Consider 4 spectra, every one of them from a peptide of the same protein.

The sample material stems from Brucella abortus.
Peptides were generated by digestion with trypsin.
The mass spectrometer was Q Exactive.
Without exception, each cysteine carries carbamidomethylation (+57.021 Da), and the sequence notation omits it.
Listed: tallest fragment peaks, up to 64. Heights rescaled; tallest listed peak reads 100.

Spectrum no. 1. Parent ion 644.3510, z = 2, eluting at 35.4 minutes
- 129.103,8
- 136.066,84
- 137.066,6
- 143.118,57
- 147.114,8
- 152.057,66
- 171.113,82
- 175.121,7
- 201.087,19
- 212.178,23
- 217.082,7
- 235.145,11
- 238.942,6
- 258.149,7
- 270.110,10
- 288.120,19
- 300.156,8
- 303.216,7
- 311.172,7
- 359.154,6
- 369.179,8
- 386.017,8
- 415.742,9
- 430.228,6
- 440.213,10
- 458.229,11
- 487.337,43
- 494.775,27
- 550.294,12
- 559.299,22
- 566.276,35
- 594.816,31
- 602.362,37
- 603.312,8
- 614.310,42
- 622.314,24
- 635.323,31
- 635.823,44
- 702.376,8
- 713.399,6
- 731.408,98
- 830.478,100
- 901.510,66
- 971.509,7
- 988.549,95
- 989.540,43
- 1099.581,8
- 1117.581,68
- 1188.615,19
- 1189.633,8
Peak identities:
- 147.114: y1 +K
- 303.216: y2 +R
- 487.337: y4 +AL
- 602.362: y5 +D
- 731.408: y6 +E
- 830.478: y7 +V
- 415.742: y7(2+)
- 901.510: y8 +A
- 988.549: y9 +S
- 494.775: y9(2+)
- 1117.581: y10 +E
- 559.299: y10(2+)
- 1188.615: y11 +A
- 594.816: y11(2+)
- 171.113: b2 +VA
- 300.156: b3 +E
- 458.229: b5 +SA
- 129.103: y1-18
- 713.399: y6-18
- 971.509: y9-17
- 1099.581: y10-18
- 550.294: y10-18(2+)
- 369.179: b4-18
- 440.213: b5-18
- 143.118: a2
- 430.228: a5
- 201.087: internal-AE
- 217.082: internal-ES
- 270.110: internal-AES-18
- 288.120: internal-AES
- 359.154: internal-AESA
Call: VAESAVEDALRK
Conf.: high

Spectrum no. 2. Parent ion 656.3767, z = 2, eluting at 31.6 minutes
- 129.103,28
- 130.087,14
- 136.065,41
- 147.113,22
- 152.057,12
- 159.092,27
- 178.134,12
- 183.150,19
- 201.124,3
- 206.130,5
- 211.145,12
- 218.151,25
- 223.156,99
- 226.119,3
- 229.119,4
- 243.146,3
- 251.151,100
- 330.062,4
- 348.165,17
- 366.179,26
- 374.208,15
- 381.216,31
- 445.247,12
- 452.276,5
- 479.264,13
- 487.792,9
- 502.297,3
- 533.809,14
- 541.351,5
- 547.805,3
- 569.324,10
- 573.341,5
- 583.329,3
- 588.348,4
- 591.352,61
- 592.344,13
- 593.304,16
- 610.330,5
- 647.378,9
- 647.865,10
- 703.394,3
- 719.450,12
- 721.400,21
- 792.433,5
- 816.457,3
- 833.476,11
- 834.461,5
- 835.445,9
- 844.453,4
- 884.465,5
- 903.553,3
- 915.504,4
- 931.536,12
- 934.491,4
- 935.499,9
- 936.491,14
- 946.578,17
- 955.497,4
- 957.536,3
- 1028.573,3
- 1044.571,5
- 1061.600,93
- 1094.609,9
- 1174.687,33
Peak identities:
- 147.113: y1 +K
- 218.151: y2 +A
- 381.216: y3 +Y
- 591.352: y5 +PI
- 719.450: y6 +K
- 946.578: y8 +LN
- 1061.600: y9 +D
- 1174.687: y10 +L
- 251.151: b2 +HL
- 366.179: b3 +D
- 479.264: b4 +L
- 593.304: b5 +N
- 721.400: b6 +K
- 931.536: b8 +PI
- 1094.609: b9 +Y
- 547.805: b9(2+)
- 583.329: b10(2+) +A
- 129.103: y1-18
- 130.087: y1-17
- 201.124: y2-17
- 816.457: y7-17
- 1044.571: y9-17
- 348.165: b3-18
- 703.394: b6-18
- 223.156: a2
- 647.378: p-18(2+)
- 647.865: p-17(2+)
- 183.150: internal-PI-28
- 211.145: internal-PI
- 229.119: internal-LD
- 243.146: internal-NK
- 374.208: internal-PIY
- 445.247: internal-PIYA
Call: HLDLNKPIYAK
Conf.: high

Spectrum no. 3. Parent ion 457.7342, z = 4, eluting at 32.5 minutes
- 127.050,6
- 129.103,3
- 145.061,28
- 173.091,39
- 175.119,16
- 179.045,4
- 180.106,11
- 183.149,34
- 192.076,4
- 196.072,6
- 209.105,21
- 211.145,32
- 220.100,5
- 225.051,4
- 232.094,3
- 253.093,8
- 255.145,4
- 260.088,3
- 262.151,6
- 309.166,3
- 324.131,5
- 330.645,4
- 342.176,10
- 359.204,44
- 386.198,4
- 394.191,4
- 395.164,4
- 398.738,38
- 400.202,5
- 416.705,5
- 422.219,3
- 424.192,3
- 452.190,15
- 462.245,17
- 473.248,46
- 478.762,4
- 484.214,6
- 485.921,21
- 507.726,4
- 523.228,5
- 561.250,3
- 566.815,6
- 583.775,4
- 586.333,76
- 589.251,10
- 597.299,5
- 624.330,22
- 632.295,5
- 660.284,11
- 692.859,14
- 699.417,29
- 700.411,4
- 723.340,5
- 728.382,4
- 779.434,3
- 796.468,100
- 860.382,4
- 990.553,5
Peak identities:
- 175.119: y1 +R
- 262.151: y2 +S
- 359.204: y3 +P
- 180.106: y3(2+)
- 473.248: y4 +N
- 586.333: y5 +I
- 699.417: y6 +L
- 796.468: y7 +P
- 398.738: y7(2+)
- 990.553: y9 +GH
- 566.815: y11(2+) +AA
- 624.330: y12(2+) +D
- 692.859: y13(2+) +H
- 462.245: y13(3+)
- 728.382: y14(2+) +A
- 485.921: y14(3+)
- 260.088: b3 +DGS
- 342.176: y3-17
- 507.726: b11-18(2+)
- 145.061: a2
- 232.094: a3
- 183.149: internal-PL-28
- 209.105: internal-AH
- 211.145: internal-PL
- 253.093: internal-HD
- 324.131: internal-AHD
Call: DGSIAHDAAGHPLINPSR
Conf.: high

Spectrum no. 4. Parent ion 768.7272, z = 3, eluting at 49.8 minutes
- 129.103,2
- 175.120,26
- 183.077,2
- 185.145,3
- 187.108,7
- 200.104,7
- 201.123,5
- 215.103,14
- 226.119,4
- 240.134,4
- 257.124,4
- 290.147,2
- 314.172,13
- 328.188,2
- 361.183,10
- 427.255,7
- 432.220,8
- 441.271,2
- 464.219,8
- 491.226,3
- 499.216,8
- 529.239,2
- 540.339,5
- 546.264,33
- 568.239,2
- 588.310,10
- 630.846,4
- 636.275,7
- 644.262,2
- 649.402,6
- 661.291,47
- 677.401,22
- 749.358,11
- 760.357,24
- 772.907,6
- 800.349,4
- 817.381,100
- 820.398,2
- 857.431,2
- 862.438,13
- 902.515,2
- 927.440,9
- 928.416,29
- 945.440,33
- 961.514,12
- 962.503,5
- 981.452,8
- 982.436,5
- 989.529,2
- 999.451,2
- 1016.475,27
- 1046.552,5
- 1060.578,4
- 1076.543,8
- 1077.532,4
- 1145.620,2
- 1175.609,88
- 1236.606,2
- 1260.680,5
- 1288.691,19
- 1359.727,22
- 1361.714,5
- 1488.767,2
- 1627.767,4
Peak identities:
- 175.120: y1 +R
- 290.147: y2 +D
- 361.183: y3 +A
- 432.220: y4 +A
- 546.264: y5 +N
- 661.291: y6 +D
- 760.357: y7 +V
- 817.381: y8 +G
- 945.440: y9 +Q
- 1016.475: y10 +A
- 1627.767: y16
- 215.103: b2 +VD
- 314.172: b3 +V
- 427.255: b4 +L
- 540.339: b5 +L
- 677.401: b6 +H
- 902.515: b8 +PQ
- 1060.578: b10 +SA
- 1175.609: b11 +D
- 588.310: b11(2+)
- 1288.691: b12 +I
- 1359.727: b13 +A
- 772.907: b15(2+) +QG
- 529.239: y5-17
- 644.262: y6-17
- 800.349: y8-17
- 928.416: y9-17
- 464.219: y9-18(2+)
- 999.451: y10-17
- 187.108: a2
- 649.402: a6
- 200.104: internal-AQ
- 226.119: internal-PQ
- 257.124: internal-AQG
- 328.188: internal-DVL
- 441.271: internal-DVLL
- 499.216: internal-PQSAD
Call: VDVLLHPQSADIAQGVDNAADR
Conf.: high

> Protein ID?
Methionine adenosyltransferase (metK, Q57AA5).

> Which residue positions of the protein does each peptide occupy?
DGSIAHDAAGHPLINPSR (78-95), VDVLLHPQSADIAQGVDNAADR (121-142), VAESAVEDALRK (354-365), HLDLNKPIYAK (377-387).

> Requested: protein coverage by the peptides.
Of the 421 residues in the protein, the peptides cover 63, or 15%.